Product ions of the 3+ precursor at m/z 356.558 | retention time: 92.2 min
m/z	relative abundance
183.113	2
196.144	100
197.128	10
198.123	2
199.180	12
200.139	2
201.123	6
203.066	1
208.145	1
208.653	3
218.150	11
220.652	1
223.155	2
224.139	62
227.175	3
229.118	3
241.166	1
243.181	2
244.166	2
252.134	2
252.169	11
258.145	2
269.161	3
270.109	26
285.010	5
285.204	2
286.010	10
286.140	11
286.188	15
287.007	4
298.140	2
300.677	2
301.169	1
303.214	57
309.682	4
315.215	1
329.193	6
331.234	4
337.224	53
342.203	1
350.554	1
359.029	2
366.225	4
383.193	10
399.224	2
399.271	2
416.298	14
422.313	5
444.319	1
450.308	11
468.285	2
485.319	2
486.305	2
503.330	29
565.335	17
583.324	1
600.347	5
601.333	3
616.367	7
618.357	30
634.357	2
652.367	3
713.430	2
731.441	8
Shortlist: no peptide assigned
Measured neutral mass: 1066.652 Da

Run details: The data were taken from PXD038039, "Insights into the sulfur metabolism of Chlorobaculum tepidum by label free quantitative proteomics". Species: Chlorobaculum tepidum TLS. Conditions of this sample: material: whole cell lysate; time: 20 hours post incubation. Protease: trypsin. Which fragmentation method? HCD.